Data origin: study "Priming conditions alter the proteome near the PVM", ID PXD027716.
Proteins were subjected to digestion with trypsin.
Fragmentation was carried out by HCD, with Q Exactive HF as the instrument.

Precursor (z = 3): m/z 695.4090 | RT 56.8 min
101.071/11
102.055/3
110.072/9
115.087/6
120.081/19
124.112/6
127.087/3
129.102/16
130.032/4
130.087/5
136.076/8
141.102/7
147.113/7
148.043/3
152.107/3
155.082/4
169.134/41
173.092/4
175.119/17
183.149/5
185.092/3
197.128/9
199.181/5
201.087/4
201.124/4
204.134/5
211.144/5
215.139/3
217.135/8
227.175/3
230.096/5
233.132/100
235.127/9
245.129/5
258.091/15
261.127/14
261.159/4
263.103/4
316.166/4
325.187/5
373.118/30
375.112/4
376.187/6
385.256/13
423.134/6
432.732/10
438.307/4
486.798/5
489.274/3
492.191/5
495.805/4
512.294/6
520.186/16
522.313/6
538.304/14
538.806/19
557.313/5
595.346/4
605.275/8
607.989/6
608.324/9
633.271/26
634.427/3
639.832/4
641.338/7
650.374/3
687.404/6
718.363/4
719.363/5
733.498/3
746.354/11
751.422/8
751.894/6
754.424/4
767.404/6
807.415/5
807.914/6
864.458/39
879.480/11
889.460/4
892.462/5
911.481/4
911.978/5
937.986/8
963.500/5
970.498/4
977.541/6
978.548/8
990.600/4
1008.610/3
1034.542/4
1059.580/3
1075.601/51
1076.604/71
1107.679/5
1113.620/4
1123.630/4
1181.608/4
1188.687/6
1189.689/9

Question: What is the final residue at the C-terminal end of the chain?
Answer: Arginine, i.e. R.

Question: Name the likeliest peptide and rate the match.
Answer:
#1 KPVIPVVSSTVLPSTYQIR (prob. 0.99)

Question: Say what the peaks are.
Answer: 101.071 (Q immonium), 136.076 (Y immonium), 175.119 (y1), 211.144 (b4-NH3^2), 432.732 (y7^2), 438.307 (b4), 489.274 (y8^2), 495.805 (b10-H2O^2), 538.806 (y9^2), 634.427 (b6), 733.498 (b7), 767.404 (y6), 864.458 (y7), 977.541 (y8), 990.600 (b10-H2O), 1008.610 (b10), 1059.580 (y9-NH3), 1076.604 (y9), 1107.679 (b11)
Apparently also in the isolation window: M(+15.99)IPC(+57.02)DFLIPVQTQHPIR, charge 3, m/z 694.36; its peaks: 261.127 (b2), 385.256 (y3), 522.313 (y4), 650.374 (y5), 751.422 (y6), 879.480 (y7), 978.548 (y8), 1075.601 (y9), 1188.687 (y10)